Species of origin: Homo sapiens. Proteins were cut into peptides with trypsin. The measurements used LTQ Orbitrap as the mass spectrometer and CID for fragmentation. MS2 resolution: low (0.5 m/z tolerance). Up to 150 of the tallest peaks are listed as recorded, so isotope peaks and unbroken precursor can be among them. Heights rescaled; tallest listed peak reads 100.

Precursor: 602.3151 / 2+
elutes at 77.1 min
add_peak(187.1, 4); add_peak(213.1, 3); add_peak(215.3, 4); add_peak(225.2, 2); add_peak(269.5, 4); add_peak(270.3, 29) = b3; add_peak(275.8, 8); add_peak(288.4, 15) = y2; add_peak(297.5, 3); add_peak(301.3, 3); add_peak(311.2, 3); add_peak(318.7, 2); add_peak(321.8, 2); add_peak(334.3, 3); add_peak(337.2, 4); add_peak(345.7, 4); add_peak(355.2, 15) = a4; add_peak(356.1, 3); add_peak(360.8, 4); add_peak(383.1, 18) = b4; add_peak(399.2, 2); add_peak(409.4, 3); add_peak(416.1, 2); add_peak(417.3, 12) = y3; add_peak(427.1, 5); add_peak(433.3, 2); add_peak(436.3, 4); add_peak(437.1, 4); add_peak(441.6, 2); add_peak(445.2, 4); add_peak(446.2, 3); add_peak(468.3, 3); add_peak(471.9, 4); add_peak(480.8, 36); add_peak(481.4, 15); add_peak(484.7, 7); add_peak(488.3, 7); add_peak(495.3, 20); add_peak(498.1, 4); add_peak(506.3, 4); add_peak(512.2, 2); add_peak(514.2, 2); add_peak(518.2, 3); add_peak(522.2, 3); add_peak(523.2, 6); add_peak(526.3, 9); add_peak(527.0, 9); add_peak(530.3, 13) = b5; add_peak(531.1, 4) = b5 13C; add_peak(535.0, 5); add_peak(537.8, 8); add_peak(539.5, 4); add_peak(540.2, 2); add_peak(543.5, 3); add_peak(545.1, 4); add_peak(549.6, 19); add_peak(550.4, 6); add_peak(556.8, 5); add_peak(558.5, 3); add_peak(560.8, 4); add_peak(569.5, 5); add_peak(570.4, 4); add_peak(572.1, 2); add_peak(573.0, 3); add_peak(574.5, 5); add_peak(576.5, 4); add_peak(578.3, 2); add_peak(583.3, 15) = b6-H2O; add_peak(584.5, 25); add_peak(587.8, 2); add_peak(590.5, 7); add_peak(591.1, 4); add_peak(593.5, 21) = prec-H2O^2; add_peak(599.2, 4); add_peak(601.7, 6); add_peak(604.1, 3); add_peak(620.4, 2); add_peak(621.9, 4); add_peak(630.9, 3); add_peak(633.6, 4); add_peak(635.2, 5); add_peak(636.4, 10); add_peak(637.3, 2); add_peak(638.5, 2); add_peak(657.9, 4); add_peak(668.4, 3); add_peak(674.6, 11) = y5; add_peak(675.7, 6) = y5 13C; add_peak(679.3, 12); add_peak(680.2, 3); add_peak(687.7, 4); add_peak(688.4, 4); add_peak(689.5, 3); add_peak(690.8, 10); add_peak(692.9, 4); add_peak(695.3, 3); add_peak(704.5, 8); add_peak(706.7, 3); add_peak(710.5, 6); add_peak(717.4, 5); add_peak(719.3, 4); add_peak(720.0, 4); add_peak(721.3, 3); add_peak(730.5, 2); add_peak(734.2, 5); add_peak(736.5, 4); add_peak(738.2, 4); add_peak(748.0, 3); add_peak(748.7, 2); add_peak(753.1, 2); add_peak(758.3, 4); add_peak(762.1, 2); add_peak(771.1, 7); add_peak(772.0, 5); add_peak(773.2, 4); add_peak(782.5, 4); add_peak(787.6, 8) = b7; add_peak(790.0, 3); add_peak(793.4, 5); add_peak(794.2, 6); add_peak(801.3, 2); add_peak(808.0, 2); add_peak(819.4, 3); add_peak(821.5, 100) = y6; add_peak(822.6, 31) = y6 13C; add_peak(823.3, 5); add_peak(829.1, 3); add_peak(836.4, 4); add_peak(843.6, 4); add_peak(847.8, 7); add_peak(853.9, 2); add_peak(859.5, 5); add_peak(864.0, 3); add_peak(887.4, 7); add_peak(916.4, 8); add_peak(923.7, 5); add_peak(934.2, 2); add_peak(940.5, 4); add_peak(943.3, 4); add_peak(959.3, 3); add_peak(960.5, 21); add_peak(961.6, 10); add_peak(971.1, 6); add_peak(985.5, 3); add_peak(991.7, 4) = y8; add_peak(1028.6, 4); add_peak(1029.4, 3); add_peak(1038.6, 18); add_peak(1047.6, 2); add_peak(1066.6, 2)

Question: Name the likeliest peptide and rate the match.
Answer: DPGIFAWEIR
Confidence: 99%

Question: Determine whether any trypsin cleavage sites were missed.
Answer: Zero missed sites.

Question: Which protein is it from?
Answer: Paired box protein Pax-1 (PAX1, P15863), residues 188 to 197; the same sequence is also encoded elsewhere (other genes: 1).